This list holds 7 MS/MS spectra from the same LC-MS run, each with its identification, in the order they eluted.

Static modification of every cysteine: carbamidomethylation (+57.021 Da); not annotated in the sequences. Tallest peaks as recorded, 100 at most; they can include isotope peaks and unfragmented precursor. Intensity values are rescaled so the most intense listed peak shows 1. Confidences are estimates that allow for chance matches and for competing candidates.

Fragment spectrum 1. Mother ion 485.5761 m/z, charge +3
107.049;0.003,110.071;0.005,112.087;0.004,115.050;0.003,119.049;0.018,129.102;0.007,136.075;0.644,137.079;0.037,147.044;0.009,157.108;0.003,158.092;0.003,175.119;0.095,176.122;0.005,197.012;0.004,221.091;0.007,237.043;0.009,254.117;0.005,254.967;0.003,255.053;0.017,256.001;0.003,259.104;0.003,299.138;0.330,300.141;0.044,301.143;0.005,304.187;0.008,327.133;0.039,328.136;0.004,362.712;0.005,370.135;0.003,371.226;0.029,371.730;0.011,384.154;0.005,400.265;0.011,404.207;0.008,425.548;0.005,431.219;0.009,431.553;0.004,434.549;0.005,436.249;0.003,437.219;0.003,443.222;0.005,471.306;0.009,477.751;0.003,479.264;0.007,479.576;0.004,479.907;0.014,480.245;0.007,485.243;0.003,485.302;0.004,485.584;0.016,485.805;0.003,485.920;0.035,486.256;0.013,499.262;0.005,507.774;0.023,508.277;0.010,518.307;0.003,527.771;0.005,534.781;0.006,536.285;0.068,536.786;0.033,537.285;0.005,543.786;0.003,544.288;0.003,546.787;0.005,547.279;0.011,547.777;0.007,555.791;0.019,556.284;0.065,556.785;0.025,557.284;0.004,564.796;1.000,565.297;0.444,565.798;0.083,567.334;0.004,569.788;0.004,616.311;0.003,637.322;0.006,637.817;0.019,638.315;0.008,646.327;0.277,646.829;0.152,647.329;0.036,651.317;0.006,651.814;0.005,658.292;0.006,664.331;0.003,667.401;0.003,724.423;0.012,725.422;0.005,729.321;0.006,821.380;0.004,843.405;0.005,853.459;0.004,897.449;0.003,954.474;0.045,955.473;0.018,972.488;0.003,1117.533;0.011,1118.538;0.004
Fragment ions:
175.119 y1 +R
400.265 y3 +PK
471.306 y4 +A
371.226 y7²⁺ +GGR
479.264 y9²⁺ +SE
507.774 y10²⁺ +G
536.285 y11²⁺ +G
564.796 y12²⁺ +G
646.327 y13²⁺ +Y
431.219 y13³⁺
327.133 b2 +YY
384.154 b3 +G
157.108 y1-H2O
158.092 y1-NH3
667.401 y6-NH3
724.423 y7-NH3
362.712 y7-NH3²⁺
853.459 y8-NH3
499.262 y10-NH3²⁺
527.771 y11-NH3²⁺
555.791 y12-H2O²⁺
556.284 y12-NH3²⁺
637.322 y13-H2O²⁺
637.817 y13-NH3²⁺
299.138 a2
479.576 precursor-H2O³⁺
115.050 internal GG
221.091 internal YG
259.104 internal GGGS
112.087 R-NH3 immonium
136.075 Y immonium
137.079 Y immonium+i
176.122 y1+i
300.141 a2+i
301.143 a2+2i
328.136 b2+i
371.730 y7²⁺+i
431.553 y13³⁺+i
508.277 y10²⁺+i
536.786 y11²⁺+i
537.285 y11²⁺+2i
556.785 y12-NH3²⁺+i
557.284 y12-NH3²⁺+2i
565.297 y12²⁺+i
565.798 y12²⁺+2i
638.315 y13-NH3²⁺+i
646.829 y13²⁺+i
647.329 y13²⁺+2i
725.422 y7-NH3+i
Rank 1: YYGGGSEGGRAPKR
Confidence: 0.99
Close rivals: -

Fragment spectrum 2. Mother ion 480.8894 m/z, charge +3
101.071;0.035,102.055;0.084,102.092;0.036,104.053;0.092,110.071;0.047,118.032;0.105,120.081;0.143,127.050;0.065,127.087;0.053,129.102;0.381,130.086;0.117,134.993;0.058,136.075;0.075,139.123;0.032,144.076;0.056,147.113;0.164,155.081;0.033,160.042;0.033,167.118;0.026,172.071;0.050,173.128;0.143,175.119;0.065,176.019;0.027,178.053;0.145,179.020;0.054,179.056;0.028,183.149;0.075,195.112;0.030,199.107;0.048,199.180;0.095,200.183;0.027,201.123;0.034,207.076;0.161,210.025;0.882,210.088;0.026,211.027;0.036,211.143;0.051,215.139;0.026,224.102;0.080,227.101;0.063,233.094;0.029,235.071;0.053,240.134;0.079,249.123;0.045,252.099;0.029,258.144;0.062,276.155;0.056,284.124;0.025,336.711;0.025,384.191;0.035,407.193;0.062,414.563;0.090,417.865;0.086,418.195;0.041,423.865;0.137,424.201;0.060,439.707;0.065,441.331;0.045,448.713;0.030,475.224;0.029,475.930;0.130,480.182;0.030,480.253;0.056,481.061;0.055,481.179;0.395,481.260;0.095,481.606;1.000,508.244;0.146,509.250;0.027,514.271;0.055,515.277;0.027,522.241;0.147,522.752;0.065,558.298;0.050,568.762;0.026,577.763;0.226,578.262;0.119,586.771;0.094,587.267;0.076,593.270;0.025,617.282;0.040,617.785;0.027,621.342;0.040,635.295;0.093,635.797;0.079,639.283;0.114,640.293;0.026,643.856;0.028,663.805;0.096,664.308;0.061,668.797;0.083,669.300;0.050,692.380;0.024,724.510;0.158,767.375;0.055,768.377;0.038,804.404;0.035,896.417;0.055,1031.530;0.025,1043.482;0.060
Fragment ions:
147.113 y1 +K
276.155 y2 +E
407.193 y3 +M
508.244 y4 +T
639.283 y5 +M
767.375 y6 +K
384.191 y6²⁺
896.417 y7 +E
448.713 y7²⁺
1043.482 y8 +F
522.241 y8²⁺
586.771 y9²⁺ +E
635.295 y10²⁺ +P
423.865 y10³⁺
663.805 y11²⁺ +G
172.071 b2 +NG
129.102 y1-H2O
130.086 y1-NH3
258.144 y2-H2O
439.707 y7-H2O²⁺
577.763 y9-H2O²⁺
252.099 b3-NH3
144.076 a2
284.124 internal GPE
102.055 E immonium
104.053 M immonium
120.081 F immonium
424.201 y10³⁺+i
509.250 y4+i
578.262 y9-H2O²⁺+i
635.797 y10²⁺+i
664.308 y11²⁺+i
768.377 y6+i
Rank 1: NGPEFEKMTMEK
Confidence: 0.99
Close rivals: -

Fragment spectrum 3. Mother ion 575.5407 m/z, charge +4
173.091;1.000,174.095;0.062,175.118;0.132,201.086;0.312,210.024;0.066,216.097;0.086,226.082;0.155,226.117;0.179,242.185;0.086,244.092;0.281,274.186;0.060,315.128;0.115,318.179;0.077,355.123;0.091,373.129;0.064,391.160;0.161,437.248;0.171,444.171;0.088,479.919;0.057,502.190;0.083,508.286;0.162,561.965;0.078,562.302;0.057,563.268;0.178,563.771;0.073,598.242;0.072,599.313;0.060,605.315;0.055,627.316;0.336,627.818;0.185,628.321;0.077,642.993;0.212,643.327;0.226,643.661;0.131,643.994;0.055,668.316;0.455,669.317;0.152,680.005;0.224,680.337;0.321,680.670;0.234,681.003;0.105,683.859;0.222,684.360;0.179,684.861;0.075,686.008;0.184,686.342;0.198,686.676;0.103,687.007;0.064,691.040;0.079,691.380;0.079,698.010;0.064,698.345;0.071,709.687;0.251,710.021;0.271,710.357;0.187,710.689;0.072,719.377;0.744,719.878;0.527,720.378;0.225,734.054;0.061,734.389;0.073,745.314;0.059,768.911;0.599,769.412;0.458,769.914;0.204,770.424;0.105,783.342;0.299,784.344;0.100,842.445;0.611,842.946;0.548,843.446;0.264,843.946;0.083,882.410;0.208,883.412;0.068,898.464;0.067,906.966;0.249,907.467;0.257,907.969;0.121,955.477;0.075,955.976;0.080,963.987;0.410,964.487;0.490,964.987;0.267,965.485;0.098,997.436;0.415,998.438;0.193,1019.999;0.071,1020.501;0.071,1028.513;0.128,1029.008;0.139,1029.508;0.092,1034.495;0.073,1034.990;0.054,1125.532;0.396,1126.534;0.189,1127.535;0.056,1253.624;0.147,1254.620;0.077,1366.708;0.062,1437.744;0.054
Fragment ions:
175.118 y1 +R
274.186 y2 +V
437.248 y3 +Y
508.286 y4 +A
668.316 y5 +C
783.342 y6 +D
882.410 y7 +V
997.436 y8 +D
1125.532 y9 +K
563.268 y9²⁺
1253.624 y10 +K
627.316 y10²⁺
1366.708 y11 +L
683.859 y11²⁺
1437.744 y12 +A
719.377 y12²⁺
479.919 y12³⁺
768.911 y13²⁺ +V
842.445 y14²⁺ +F
561.965 y14³⁺
906.966 y15²⁺ +E
963.987 y16²⁺ +N
642.993 y16³⁺
1028.513 y17²⁺ +E
686.008 y17³⁺
709.687 y18³⁺ +A
173.091 b2 +AT
955.477 y16-NH3²⁺
1019.999 y17-NH3²⁺
226.117 b3-H2O
598.242 b6-H2O
745.314 b7-H2O
201.086 internal AE
216.097 internal EN-CO
226.082 internal EN-H2O
242.185 internal LK
244.092 internal EN
315.128 internal AEN
318.179 internal FVA
391.160 internal NEF
444.171 internal AENE
174.095 b2+i
562.302 y14³⁺+i
563.771 y9²⁺+i
627.818 y10²⁺+i
628.321 y10²⁺+2i
643.327 y16³⁺+i
643.661 y16³⁺+2i
643.994 y16³⁺+3i
669.317 y5+i
684.360 y11²⁺+i
684.861 y11²⁺+2i
686.342 y17³⁺+i
686.676 y17³⁺+2i
687.007 y17³⁺+3i
710.021 y18³⁺+i
710.357 y18³⁺+2i
710.689 y18³⁺+3i
719.878 y12²⁺+i
720.378 y12²⁺+2i
769.412 y13²⁺+i
769.914 y13²⁺+2i
784.344 y6+i
842.946 y14²⁺+i
843.446 y14²⁺+2i
843.946 y14²⁺+3i
883.412 y7+i
907.467 y15²⁺+i
907.969 y15²⁺+2i
955.976 y16-NH3²⁺+i
964.487 y16²⁺+i
964.987 y16²⁺+2i
965.485 y16²⁺+3i
998.438 y8+i
1020.501 y17-NH3²⁺+i
1029.008 y17²⁺+i
1029.508 y17²⁺+2i
1126.534 y9+i
1127.535 y9+2i
1254.620 y10+i
Rank 1: ATAENEFVALKKDVDCAYVR
Confidence: 0.99
Close rivals: -

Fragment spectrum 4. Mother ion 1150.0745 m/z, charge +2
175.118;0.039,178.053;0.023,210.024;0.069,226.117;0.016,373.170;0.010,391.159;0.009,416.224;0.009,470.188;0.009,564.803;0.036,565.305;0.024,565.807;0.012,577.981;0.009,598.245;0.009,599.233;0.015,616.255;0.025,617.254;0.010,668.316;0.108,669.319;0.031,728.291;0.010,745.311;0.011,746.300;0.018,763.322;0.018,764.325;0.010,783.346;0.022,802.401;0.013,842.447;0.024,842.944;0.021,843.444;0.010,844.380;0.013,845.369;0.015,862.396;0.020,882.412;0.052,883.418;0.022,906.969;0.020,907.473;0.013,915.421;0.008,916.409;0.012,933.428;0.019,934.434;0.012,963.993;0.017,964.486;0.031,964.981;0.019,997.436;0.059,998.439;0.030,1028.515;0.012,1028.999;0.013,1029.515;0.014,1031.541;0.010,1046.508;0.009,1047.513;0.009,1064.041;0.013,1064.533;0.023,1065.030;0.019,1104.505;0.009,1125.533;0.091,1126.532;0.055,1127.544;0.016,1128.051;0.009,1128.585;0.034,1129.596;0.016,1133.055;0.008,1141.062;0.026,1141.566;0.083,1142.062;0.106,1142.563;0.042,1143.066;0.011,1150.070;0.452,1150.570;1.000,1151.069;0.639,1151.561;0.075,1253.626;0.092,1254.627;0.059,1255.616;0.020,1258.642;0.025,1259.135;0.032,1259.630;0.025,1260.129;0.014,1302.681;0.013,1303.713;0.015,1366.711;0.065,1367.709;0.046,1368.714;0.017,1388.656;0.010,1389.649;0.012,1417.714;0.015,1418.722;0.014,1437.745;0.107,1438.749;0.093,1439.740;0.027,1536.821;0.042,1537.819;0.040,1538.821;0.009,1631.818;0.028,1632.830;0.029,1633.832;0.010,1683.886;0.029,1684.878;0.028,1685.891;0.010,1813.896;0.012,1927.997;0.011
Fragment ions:
175.118 y1 +R
668.316 y5
783.346 y6 +D
882.412 y7 +V
997.436 y8 +D
1125.533 y9 +K
1253.626 y10 +K
1366.711 y11 +L
1437.745 y12 +A
1536.821 y13 +V
1683.886 y14 +F
842.447 y14²⁺
906.969 y15²⁺ +E
963.993 y16²⁺ +N
1028.515 y17²⁺ +E
1064.041 y18²⁺ +A
373.170 b4
616.255 b6 +NE
763.322 b7 +F
862.396 b8 +V
933.428 b9 +A
1046.508 b10 +L
1417.714 b13 +KKD
1631.818 b15 +VD
226.117 b3-H2O
470.188 b5-NH3
598.245 b6-H2O
599.233 b6-NH3
745.311 b7-H2O
746.300 b7-NH3
844.380 b8-H2O
845.369 b8-NH3
915.421 b9-H2O
916.409 b9-NH3
1141.062 precursor-H2O²⁺
1141.566 precursor-NH3²⁺
1150.070 precursor²⁺
391.159 internal NEF
617.254 b6+i
669.319 y5+i
764.325 b7+i
842.944 y14²⁺+i
843.444 y14²⁺+2i
883.418 y7+i
907.473 y15²⁺+i
934.434 b9+i
964.486 y16²⁺+i
964.981 y16²⁺+2i
998.439 y8+i
1047.513 b10+i
1064.533 y18²⁺+i
1065.030 y18²⁺+2i
1126.532 y9+i
1127.544 y9+2i
1142.062 precursor-NH3²⁺+i
1142.563 precursor-NH3²⁺+2i
1143.066 precursor-NH3²⁺+3i
1150.570 precursor²⁺+i
1151.069 precursor²⁺+2i
1151.561 precursor²⁺+3i
1254.627 y10+i
1367.709 y11+i
1368.714 y11+2i
1418.722 b13+i
1438.749 y12+i
1439.740 y12+2i
1537.819 y13+i
1538.821 y13+2i
1632.830 b15+i
1633.832 b15+2i
1684.878 y14+i
1685.891 y14+2i
Rank 1: ATAENEFVALKKDVDCAYVR
Confidence: 0.99
Close rivals: -

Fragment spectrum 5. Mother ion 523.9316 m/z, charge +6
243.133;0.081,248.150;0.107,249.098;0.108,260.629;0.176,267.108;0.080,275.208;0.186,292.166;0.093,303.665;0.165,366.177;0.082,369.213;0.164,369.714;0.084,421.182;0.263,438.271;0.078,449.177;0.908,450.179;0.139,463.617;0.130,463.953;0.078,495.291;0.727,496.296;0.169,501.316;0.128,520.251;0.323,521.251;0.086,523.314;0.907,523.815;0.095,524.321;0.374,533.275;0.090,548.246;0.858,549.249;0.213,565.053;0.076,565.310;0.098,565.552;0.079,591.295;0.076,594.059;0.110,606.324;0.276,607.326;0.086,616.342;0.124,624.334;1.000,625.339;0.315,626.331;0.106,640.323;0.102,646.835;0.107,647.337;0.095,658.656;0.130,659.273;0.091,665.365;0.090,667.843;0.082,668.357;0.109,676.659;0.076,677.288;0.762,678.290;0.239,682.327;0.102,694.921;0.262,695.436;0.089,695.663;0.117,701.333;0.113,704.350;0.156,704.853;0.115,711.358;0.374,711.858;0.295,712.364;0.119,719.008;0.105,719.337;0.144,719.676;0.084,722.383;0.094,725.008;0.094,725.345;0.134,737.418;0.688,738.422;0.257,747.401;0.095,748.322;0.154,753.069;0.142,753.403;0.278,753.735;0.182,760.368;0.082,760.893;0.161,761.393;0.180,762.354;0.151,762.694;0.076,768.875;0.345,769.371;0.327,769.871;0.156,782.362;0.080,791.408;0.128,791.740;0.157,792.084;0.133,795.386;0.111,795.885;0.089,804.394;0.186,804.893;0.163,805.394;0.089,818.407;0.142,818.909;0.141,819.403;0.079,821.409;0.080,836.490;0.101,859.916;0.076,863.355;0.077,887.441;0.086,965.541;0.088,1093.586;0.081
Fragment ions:
275.208 y2 +KK
438.271 y3 +Y
495.291 y4 +G
248.150 y4²⁺
624.334 y5 +E
737.418 y6 +L
369.213 y6²⁺
836.490 y7 +V
1093.586 y9 +QE
665.365 y11²⁺ +HV
753.403 y20³⁺
606.324 y5-H2O
303.665 y5-H2O²⁺
449.177 b4-H2O
548.246 b5-H2O
677.288 b6-H2O
748.322 b7-H2O
863.355 b8-H2O
782.362 b15-H2O²⁺
243.133 internal EL
249.098 internal EH-H2O
267.108 internal EH
292.166 internal YK
366.177 internal EHV
369.714 y6²⁺+i
450.179 b4-H2O+i
496.296 y4+i
549.249 b5-H2O+i
607.326 y5-H2O+i
625.339 y5+i
678.290 b6-H2O+i
738.422 y6+i
753.735 y20³⁺+i
Rank 1: EAEHVEADSGRLASELDHVQEVLEGYKK
Confidence: 0.90
Close rivals: -

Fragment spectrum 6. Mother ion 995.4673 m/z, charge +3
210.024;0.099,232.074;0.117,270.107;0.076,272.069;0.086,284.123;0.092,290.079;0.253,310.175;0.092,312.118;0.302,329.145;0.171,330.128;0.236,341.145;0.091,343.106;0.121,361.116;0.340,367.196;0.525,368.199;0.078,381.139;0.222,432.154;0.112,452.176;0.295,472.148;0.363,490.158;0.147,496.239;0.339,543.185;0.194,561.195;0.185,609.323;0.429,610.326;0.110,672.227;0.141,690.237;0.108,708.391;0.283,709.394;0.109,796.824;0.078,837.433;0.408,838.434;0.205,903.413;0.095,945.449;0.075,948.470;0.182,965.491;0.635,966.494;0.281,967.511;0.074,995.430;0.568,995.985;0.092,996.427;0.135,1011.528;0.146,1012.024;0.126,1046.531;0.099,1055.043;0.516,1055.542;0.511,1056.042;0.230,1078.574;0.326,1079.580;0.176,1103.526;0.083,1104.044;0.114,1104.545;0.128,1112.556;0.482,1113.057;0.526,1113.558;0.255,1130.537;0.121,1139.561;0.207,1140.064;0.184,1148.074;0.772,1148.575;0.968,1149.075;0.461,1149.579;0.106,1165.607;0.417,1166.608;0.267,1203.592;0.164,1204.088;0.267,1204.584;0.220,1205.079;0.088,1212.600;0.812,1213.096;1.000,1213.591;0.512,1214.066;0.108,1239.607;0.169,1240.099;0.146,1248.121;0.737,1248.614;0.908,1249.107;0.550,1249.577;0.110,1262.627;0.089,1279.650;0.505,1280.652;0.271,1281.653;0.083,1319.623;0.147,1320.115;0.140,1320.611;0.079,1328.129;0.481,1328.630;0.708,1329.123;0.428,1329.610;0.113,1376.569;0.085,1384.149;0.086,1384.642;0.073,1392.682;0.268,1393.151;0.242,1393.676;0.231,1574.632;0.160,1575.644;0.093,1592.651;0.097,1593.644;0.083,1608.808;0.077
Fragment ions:
310.175 y2 +YK
367.196 y3 +G
496.239 y4 +E
609.323 y5 +L
708.391 y6 +V
837.433 y7 +E
965.491 y8 +Q
1078.574 y9 +L
1165.607 y10 +S
1279.650 y11 +N
1608.808 y14 +SEL
1011.528 y18²⁺
1055.043 y19²⁺ +S
1112.556 y20²⁺ +D
1148.074 y21²⁺ +A
1212.600 y22²⁺ +E
1248.121 y23²⁺ +A
1328.129 y24²⁺ +C
330.128 b3 +EAE
490.158 b4 +C
561.195 b5 +A
690.237 b6 +E
1376.569 b13
1592.651 b15 +SE
796.824 b15²⁺
948.470 y8-NH3
1262.627 y11-NH3
1046.531 y19-NH3²⁺
1104.044 y20-NH3²⁺
1139.561 y21-NH3²⁺
1203.592 y22-H2O²⁺
1204.088 y22-NH3²⁺
1239.607 y23-NH3²⁺
1319.623 y24-NH3²⁺
312.118 b3-H2O
472.148 b4-H2O
543.185 b5-H2O
672.227 b6-H2O
1574.632 b15-H2O
232.074 internal CA
272.069 internal EC-H2O
290.079 internal EC
343.106 internal AEC-H2O
361.116 internal AEC
432.154 internal AECA
368.199 y3+i
610.326 y5+i
709.394 y6+i
838.434 y7+i
966.494 y8+i
1012.024 y18²⁺+i
1055.542 y19²⁺+i
1056.042 y19²⁺+2i
1079.580 y9+i
1104.545 y20-NH3²⁺+i
1113.057 y20²⁺+i
1113.558 y20²⁺+2i
1140.064 y21-NH3²⁺+i
1148.575 y21²⁺+i
1149.075 y21²⁺+2i
1149.579 y21²⁺+3i
1166.608 y10+i
1204.584 y22-NH3²⁺+i
1205.079 y22-NH3²⁺+2i
1213.096 y22²⁺+i
1213.591 y22²⁺+2i
1240.099 y23-NH3²⁺+i
1248.614 y23²⁺+i
1249.107 y23²⁺+2i
1280.652 y11+i
1281.653 y11+2i
1320.115 y24-NH3²⁺+i
1320.611 y24-NH3²⁺+2i
1328.630 y24²⁺+i
1329.123 y24²⁺+2i
1575.644 b15-H2O+i
1593.644 b15+i
Rank 1: EAECAEADSGRLSSELNSLQEVLEGYK
Confidence: 0.99
Close rivals: -

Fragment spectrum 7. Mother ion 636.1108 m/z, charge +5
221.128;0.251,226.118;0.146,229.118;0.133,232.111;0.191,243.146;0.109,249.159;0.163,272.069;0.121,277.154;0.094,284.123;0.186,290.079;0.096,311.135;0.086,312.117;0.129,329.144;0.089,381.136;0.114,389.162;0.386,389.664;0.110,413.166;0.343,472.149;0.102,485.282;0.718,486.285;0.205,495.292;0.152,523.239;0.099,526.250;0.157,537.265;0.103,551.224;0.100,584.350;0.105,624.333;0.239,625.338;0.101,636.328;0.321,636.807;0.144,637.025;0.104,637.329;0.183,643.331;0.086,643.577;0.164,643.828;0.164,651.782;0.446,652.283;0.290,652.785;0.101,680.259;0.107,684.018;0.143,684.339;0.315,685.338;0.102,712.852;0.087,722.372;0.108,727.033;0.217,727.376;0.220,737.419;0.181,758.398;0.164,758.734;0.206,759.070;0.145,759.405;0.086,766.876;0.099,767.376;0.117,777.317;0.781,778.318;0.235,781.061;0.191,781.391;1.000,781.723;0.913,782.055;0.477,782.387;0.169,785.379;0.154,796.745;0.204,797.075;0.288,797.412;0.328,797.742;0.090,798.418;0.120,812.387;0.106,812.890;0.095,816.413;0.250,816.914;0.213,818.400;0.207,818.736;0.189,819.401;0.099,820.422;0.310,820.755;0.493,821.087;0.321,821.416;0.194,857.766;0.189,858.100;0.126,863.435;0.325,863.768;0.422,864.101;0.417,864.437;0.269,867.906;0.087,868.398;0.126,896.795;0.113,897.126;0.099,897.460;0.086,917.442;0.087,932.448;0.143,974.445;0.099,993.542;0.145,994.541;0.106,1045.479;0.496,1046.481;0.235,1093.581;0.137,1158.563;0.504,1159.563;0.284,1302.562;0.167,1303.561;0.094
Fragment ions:
495.292 y4
624.333 y5 +E
737.419 y6 +L
1093.581 y9 +QEV
722.372 y12²⁺ +NHV
758.398 y20³⁺
796.745 y21³⁺ +D
820.422 y22³⁺ +A
863.435 y23³⁺ +E
312.117 b3-H2O
472.149 b4-H2O
625.338 y5+i
758.734 y20³⁺+i
759.070 y20³⁺+2i
759.405 y20³⁺+3i
797.075 y21³⁺+i
797.412 y21³⁺+2i
797.742 y21³⁺+3i
820.755 y22³⁺+i
821.087 y22³⁺+2i
821.416 y22³⁺+3i
863.768 y23³⁺+i
864.101 y23³⁺+2i
864.437 y23³⁺+3i
Rank 1: EAECVEADSGRLSSELNHVQEVLEGYKK
Confidence: 0.90
Close rivals: -

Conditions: The study covers Homo sapiens and Mus musculus. Digestion enzyme: trypsin. These spectra were measured on Q Exactive.